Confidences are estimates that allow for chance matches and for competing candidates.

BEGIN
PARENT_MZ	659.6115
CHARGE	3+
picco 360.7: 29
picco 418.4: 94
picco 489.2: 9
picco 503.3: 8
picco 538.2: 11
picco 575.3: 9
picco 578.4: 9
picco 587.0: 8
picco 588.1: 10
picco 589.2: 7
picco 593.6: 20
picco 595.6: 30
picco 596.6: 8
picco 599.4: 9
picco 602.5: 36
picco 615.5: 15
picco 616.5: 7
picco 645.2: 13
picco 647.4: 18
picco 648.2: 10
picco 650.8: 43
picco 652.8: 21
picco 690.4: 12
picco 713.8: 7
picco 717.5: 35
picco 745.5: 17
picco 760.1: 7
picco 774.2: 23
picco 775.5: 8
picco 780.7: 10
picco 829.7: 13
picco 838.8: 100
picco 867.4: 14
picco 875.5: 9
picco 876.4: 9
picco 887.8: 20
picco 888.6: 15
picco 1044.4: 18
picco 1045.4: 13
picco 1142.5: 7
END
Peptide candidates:
  RRYEDDGIS(ph)DDEIEGK [99%]
Modified residues: phosphorylation on S9 | Molecular formula: C77H122N23O36P | Calculated mass: 1975.8160 Da | Explained intensity: 58% | Cleavages seen: 7 of 15 | Species: Mus musculus | Order taken from the database: R1-D5, G7-I8, E12-E14, G15-K16
What each peak is: b(5)++ (360.7), b(6)++ (418.4), b(8)++ (503.3), b(9)-H3PO4++ (538.2), y(5) (575.3), b(9)++ (587.0), b(10)-H3PO4++ (595.6), b(11)-H3PO4++ (652.8), y(6) (690.4), b(12)-H3PO4++ (717.5), b(13)-H3PO4++ (774.2), b(14)-H3PO4++ (838.8), b(14)++ (887.8), y(10)-H3PO4 (1044.4), y(10)-H3PO4 M+1 (1045.4), y(10) (1142.5)

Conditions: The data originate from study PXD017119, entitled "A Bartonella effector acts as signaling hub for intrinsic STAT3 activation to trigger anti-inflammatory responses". The biological source of the sample is Mus musculus. Sample details: strain: JAWS II; extract: TiO2 phosphopeptide enrichment. MS/MS acquired on LTQ Orbitrap Elite. The fragment scans are low resolution (about ±0.5 m/z).